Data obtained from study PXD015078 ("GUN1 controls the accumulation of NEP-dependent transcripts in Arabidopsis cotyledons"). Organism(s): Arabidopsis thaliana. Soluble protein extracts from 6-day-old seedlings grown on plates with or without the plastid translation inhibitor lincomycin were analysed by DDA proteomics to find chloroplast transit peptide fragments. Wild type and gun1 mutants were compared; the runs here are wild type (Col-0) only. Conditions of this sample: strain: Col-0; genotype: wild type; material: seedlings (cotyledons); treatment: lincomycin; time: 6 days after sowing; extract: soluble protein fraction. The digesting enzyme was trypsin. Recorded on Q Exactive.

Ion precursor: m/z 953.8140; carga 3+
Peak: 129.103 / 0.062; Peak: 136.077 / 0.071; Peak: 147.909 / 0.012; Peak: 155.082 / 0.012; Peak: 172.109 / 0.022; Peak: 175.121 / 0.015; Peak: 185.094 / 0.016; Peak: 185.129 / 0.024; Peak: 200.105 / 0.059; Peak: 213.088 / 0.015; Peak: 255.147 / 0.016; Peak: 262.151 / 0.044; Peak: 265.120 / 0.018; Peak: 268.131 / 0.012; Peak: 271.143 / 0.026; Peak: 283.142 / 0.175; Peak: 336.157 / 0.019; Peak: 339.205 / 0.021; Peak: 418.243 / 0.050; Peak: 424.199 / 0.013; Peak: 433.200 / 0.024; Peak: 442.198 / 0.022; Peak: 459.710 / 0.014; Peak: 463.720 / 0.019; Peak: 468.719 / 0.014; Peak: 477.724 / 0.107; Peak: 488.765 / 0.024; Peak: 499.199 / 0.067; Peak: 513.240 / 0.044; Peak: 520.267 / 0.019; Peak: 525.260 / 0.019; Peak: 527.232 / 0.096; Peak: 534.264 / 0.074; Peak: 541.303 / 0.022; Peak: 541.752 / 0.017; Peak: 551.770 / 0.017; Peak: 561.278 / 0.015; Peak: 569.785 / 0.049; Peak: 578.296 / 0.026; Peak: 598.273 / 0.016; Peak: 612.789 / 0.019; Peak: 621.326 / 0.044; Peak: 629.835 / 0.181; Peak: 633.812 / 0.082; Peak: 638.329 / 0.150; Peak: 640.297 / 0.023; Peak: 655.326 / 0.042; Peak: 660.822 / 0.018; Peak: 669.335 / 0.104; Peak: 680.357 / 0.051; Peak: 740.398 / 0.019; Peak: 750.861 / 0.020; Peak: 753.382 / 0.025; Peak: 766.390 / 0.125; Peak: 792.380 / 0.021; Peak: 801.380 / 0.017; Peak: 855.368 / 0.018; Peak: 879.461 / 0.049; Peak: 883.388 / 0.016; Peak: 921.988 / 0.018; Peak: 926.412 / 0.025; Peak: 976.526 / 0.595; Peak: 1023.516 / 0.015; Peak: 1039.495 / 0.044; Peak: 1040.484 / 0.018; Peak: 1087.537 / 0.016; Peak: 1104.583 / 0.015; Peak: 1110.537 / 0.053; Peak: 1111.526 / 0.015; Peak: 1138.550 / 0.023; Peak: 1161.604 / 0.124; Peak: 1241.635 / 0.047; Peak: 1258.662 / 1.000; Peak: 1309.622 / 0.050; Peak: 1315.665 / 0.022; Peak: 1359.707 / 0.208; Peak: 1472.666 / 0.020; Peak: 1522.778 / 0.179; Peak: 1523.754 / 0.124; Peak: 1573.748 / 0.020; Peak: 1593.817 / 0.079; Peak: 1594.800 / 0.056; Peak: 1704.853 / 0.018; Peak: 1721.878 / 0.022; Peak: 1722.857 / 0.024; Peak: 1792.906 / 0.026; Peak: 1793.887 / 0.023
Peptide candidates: {"M[+15.9949]GKPD[-18.0106]PSTAALAQAYTPGQPIQGYGVSR": "60%", "M[+15.9949]GKPDPS[-18.0106]TAALAQAYTPGQPIQGYGVSR": "10%", "M[+15.9949]GKPDPST[-18.0106]AALAQAYTPGQPIQGYGVSR": "10%"}
Positional isomers that this scan does not fully resolve.
Measured neutral mass: 2858.420 Da
Interpreted peaks, taking the likeliest candidate: immonium Y (136.077); internal PG (155.082); y3-H2O(2+) (172.109); y1 (175.121); internal PS (185.094); internal AL (185.129); internal AQ (200.105); y2 (262.151); internal YT (265.120); internal AQA (271.143); internal PGQ (283.142); internal AYT (336.157); internal QPI (339.205); y4 (418.243); b9-H2O(2+) (433.200); b9(2+) (442.198); b10-H2O(2+) (468.719); b10(2+) (477.724); y9(2+) (488.765); b11-H2O(2+) (525.260); b5 (527.232); b11(2+) (534.264); internal PSTAAL (541.303); b12-NH3(2+) (561.278); b12(2+) (569.785); y12-NH3(2+) (621.326); y12(2+) (629.835); b13(2+) (633.812); y6 (638.329); b14-NH3(2+) (660.822); b14(2+) (669.335); y13(2+) (680.357); b15(2+) (750.861); y14-NH3(2+) (753.382); y7 (766.390); b16-H2O(2+) (792.380); b16(2+) (801.380); y8 (879.461); b9 (883.388); y9 (976.526); y10 (1104.583); b12 (1138.550); y11 (1161.604); y12-NH3 (1241.635); y12 (1258.662); y13 (1359.707); y14 (1522.778); y15 (1593.817); y16-NH3 (1704.853); y16 (1721.878); y17 (1792.906)